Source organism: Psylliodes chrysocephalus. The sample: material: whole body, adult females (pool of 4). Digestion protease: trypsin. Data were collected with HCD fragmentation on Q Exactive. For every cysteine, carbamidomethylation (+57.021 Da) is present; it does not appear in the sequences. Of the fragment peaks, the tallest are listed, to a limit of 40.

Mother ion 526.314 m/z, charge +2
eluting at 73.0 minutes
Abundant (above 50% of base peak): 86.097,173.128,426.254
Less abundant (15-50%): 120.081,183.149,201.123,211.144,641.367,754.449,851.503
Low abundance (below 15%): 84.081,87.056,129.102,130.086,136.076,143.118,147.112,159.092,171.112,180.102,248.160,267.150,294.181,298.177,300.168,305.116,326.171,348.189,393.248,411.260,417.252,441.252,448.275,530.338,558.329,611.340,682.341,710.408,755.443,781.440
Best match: SLPLSLFFK, probability 99%
Calculated mass: 1050.6114 Da; Matched intensity: 84%; Measured neutral mass: 1050.613 Da; Order not shown by the fragments: S1-L2, S5-L6
Marked peaks: 84.08 is K-NH3 immonium, 86.10 is L/I immonium, 120.08 is F immonium, 129.10 is y1-H2O, 130.09 is y1-NH3, 147.11 is y1, 173.13 is a2, 183.15 is internal LP-CO, 201.12 is b2, 211.14 is internal LP, 294.18 is y2, 298.18 is b3, 348.19 is internal SLF, 393.25 is b4-H2O, 411.26 is b4, 417.25 is y7-H2O^2, 426.25 is y7^2, 441.25 is y3, 558.33 is internal PLSLF, 641.37 is y5, 754.45 is y6, 851.50 is y7